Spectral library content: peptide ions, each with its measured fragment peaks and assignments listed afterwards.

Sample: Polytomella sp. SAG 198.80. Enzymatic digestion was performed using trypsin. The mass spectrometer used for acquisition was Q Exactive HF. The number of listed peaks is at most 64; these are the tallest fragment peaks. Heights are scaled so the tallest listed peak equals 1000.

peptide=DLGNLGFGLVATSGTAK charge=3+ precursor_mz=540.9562
(110.071, 40)
(120.080, 274) "immonium F"
(129.102, 76) "y1-H2O+"
(136.075, 76)
(147.112, 63) "y1+"
(171.112, 54)
(175.118, 97)
(197.127, 42)
(199.179, 88)
(201.122, 202) "a2+"
(215.137, 70)
(217.080, 38)
(226.118, 108)
(229.117, 53) "b2+"
(233.164, 39)
(242.149, 53)
(244.164, 79)
(262.117, 60) "int(GFG)"
(285.156, 75) "int(LGN)"
(316.150, 44)
(318.178, 65) "int(LGF)"
(334.172, 37)
(340.148, 84)
(360.152, 71)
(373.182, 141)
(376.220, 78) "y4+"
(381.673, 54)
(383.159, 58)
(400.181, 45) "b4+"
(423.234, 112)
(426.194, 57)
(445.240, 58) "y5-H2O+"
(449.200, 76)
(459.247, 84)
(463.246, 149) "y5+"
(466.239, 236)
(476.250, 65)
(489.238, 70)
(492.198, 67)
(504.224, 142)
(506.272, 71)
(513.256, 81)
(522.895, 129)
(526.923, 85)
(538.267, 127)
(551.311, 172)
(564.296, 446) "y6+"
(579.324, 166)
(603.327, 126)
(617.312, 289)
(633.298, 182)
(635.332, 1000) "y7+"
(650.386, 237)
(652.302, 725)
(654.800, 148)
(694.364, 112)
(711.329, 121)
(726.387, 216)
(734.399, 520) "y8+"
(757.339, 251)
(763.331, 311)
(780.355, 272)
(841.417, 467)
(893.431, 261)
Match probability: 99%

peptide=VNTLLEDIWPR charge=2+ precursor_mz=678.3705
(120.081, 25)
(136.076, 16)
(175.119, 24) "y1+"
(183.149, 18)
(197.092, 14) "b2-NH3+"
(201.123, 35) "int(DI-CO)"
(211.144, 21)
(214.119, 46) "b2+"
(216.098, 12) "int(NT)"
(229.117, 33) "int(DI)"
(255.144, 22) "y2-NH3+"
(272.172, 50) "y2+"
(288.203, 12)
(297.155, 41) "b3-H2O+"
(303.907, 12)
(311.170, 18) "int(NTL-H2O)"
(315.167, 60) "b3+"
(324.230, 13)
(325.225, 13)
(329.182, 14) "int(NTL)"
(339.203, 12)
(358.161, 14) "int(LED)"
(365.217, 14)
(383.231, 14)
(410.238, 17) "b4-H2O+"
(441.226, 13) "y3-NH3+"
(458.252, 50) "y3+"
(460.263, 10)
(471.247, 14) "int(LLED)"
(516.251, 19)
(518.244, 13)
(530.307, 18)
(554.300, 12)
(563.303, 14) "y9-NH3++"
(571.335, 263) "y4+"
(575.240, 14)
(590.327, 15)
(597.321, 17)
(614.362, 30)
(638.388, 40)
(658.358, 43)
(660.359, 25)
(661.861, 35)
(686.358, 221) "y5+"
(727.290, 26)
(751.471, 31)
(815.405, 456) "y6+"
(836.940, 32)
(838.831, 38)
(897.579, 198)
(928.489, 1000) "y7+"
(967.531, 33)
(1041.571, 497) "y8+"
(1142.620, 542) "y9+"
Match probability: 99%

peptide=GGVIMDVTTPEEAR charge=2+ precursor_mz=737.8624
(175.119, 17) "y1+"
(185.165, 17) "int(VI-CO)"
(213.160, 10) "int(VI)"
(214.119, 70) "b3+"
(246.156, 24) "y2+"
(299.209, 28) "a4+"
(301.115, 13)
(317.165, 13)
(327.203, 28) "b4+"
(329.149, 11)
(345.159, 19)
(360.159, 25) "int(IMD)"
(375.200, 15) "y3+"
(385.257, 28)
(412.146, 13)
(484.206, 11)
(511.213, 17)
(541.267, 12)
(545.284, 30)
(566.261, 16)
(573.269, 11) "b6+"
(579.333, 16)
(584.268, 59) "y5-NH3+"
(598.392, 10)
(601.295, 204) "y5+"
(658.315, 41)
(674.321, 14)
(680.387, 40)
(702.342, 161) "y6+"
(710.397, 28)
(731.350, 117)
(759.364, 26)
(767.365, 11)
(785.376, 27) "y7-H2O+"
(803.390, 576) "y7+"
(827.451, 38)
(831.415, 13)
(844.434, 133)
(884.473, 194)
(902.457, 461) "y8+"
(943.501, 183)
(973.451, 32)
(999.463, 42)
(1017.484, 851) "y9+"
(1042.562, 49)
(1047.540, 141)
(1104.502, 57)
(1148.526, 1000) "y10+"
(1162.561, 116)
(1261.607, 132) "y11+"
(1263.617, 221)
Match probability: 99%

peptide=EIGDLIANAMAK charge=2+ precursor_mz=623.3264
(147.112, 21) "y1+"
(186.086, 20) "int(AN)"
(197.127, 140)
(201.122, 19) "y2-NH3+"
(215.138, 357) "a2+"
(218.149, 62) "y2+"
(225.122, 105) "b2-H2O+"
(240.133, 21)
(243.132, 35) "b2+"
(257.123, 96) "int(ANA)"
(282.143, 34) "b3-H2O+"
(286.137, 119) "int(IGD)"
(299.169, 47) "int(IAN)"
(317.126, 17) "int(NAM)"
(329.181, 22)
(333.190, 18)
(349.188, 125) "y3+"
(351.163, 134)
(354.172, 17)
(357.174, 28)
(369.176, 99)
(370.211, 49)
(388.161, 79) "int(ANAM)"
(397.169, 375) "b4-H2O+"
(399.221, 30) "int(IGDL)"
(408.220, 23)
(410.714, 18)
(415.179, 47) "b4+"
(420.224, 148) "y4+"
(425.241, 21)
(430.206, 19)
(442.172, 36)
(459.199, 45)
(464.247, 26)
(476.235, 29)
(482.260, 64)
(499.260, 39)
(501.244, 35)
(510.252, 49) "b5-H2O+"
(517.276, 276)
(528.259, 28) "b5+"
(534.266, 236) "y5+"
(560.309, 56)
(567.273, 26)
(575.298, 41)
(577.339, 32)
(588.274, 26) "y6-NH3+"
(597.311, 44)
(605.304, 1000) "y6+"
(610.294, 77)
(617.258, 30)
(630.348, 61)
(638.307, 63)
(647.345, 180)
(655.335, 92)
(676.334, 30)
(718.387, 662) "y7+"
(723.368, 141)
(759.394, 62)
(764.326, 76)
(831.469, 325) "y8+"
(889.471, 144)
(946.487, 96) "y9+"
(1003.520, 833) "y10+"
Match probability: 99%

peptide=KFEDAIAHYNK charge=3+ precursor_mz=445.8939
(110.072, 132) "immonium H"
(120.081, 217) "immonium F"
(129.102, 239) "y1-H2O+"
(130.086, 57) "y1-NH3+"
(136.076, 104) "immonium Y"
(147.113, 65) "y1+"
(193.098, 41)
(209.104, 145) "int(AH)"
(226.120, 41)
(231.150, 50)
(244.129, 40) "y2-NH3+"
(249.123, 176) "int(FE-CO)"
(261.155, 93) "y2+"
(273.132, 79) "int(HY-CO)"
(276.170, 41) "b2+"
(277.119, 110) "int(FE)"
(279.099, 48)
(281.142, 86) "y4++"
(301.129, 146) "int(HY)"
(316.114, 65) "int(EDA)"
(316.660, 51) "y5++"
(322.187, 74) "int(IAH)"
(354.159, 38)
(359.028, 324)
(372.165, 240) "int(AHY)"
(389.184, 45)
(392.144, 204) "int(FED)"
(397.162, 127)
(405.215, 83) "b3+"
(407.194, 51) "y3-NH3+"
(415.169, 84) "int(HYN)"
(424.218, 442) "y3+"
(433.187, 72)
(463.181, 147) "int(FEDA)"
(474.234, 105)
(480.254, 44)
(486.203, 103)
(503.218, 230) "b4-NH3+"
(508.252, 104)
(520.241, 221) "b4+"
(521.749, 145) "y9-H2O++"
(526.238, 62)
(544.250, 115) "y4-NH3+"
(546.276, 50)
(548.280, 106)
(561.277, 645) "y4+"
(563.281, 109) "a5+"
(574.250, 219) "b5-NH3+"
(591.275, 496) "b5+"
(597.277, 207)
(615.290, 126) "y5-NH3+"
(632.315, 1000) "y5+"
(637.290, 89)
(671.320, 144)
(688.344, 79)
(704.361, 94) "b6+"
(745.399, 271) "y6+"
(758.367, 91) "b7-NH3+"
(775.394, 214) "b7+"
(785.366, 122)
(816.427, 243)
(915.419, 124)
(931.461, 654) "y8+"
(1062.468, 219)
Match probability: 99%